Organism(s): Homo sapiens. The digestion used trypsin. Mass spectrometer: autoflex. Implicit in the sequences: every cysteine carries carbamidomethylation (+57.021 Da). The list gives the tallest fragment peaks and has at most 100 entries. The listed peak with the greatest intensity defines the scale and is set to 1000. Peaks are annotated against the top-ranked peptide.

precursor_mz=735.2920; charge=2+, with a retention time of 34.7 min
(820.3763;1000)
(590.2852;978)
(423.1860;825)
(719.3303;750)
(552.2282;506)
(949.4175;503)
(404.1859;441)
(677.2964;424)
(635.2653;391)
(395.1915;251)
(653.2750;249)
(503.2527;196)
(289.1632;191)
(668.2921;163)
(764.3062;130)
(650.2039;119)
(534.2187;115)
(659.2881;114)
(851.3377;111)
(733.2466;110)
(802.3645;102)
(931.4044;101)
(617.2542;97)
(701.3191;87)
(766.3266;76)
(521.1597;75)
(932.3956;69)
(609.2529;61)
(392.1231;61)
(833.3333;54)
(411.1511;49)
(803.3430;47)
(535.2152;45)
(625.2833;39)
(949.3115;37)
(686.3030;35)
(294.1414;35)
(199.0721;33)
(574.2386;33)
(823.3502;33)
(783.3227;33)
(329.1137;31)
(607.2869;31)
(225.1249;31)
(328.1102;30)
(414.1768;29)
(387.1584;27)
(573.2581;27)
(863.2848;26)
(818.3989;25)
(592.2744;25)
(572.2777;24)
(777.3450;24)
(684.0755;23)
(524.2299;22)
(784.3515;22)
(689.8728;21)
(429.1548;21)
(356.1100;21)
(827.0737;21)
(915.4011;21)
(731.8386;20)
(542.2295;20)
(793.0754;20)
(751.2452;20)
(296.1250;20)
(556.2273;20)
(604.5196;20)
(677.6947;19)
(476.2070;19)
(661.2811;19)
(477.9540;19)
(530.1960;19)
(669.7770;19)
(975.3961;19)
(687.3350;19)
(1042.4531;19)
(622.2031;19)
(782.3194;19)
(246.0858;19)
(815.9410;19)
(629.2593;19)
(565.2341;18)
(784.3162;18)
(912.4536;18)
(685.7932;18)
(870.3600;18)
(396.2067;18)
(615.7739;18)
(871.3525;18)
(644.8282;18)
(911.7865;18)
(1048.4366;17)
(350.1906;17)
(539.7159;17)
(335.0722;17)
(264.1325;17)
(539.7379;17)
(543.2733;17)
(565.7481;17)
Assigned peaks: y2 +NR (289.1632), y3 +D (404.1859), y4 +V (503.2527), y5 +S (590.2852), y6 +E (719.3303), y7 +T (820.3763), y8 +E (949.4175), y9(2+) +E (539.7379), b2 +(pyro)-QI (225.1249), b3 +S(ph) (392.1231), b4 +E (521.1597), b5 +E (650.2039), b6 +T (751.2452), y3-NH3 (387.1584), y5-H2O (572.2777), y5-NH3 (573.2581), y6-H2O (701.3191), y7-H2O (802.3645), y7-NH3 (803.3430), y8-H2O (931.4044), y8-NH3 (932.3956), y10-H3PO4(2+) (574.2386), b3-H3PO4 (294.1414), b4-H3PO4 (423.1860), b5-H3PO4 (552.2282), b6-H3PO4 (653.2750), b6-H2O (733.2466), b7-H3PO4 (782.3194), b7-NH3 (863.2848), b8-H2O (949.3115), prec-H3PO4(2+) (686.3030)
Top hit: (pyro)-QIS(ph)EETESVDNR (0.99)
Modifications: cyclisation to pyroglutamate on the N-terminus and phosphorylation on S3
Elemental formula: C55H89N16O29P
Calculated mass: 1468.5719 Da
Precursor error: -1.7 ppm
Backbone bonds with an ion: 9 of 11
Protein: E3 ubiquitin-protein ligase NEDD4 (NEDD4, P46934)
Location: 668-679
Precursor neutral mass: 1468.569 Da
Order not fixed by the main ion series: Q1-I2, N11-R12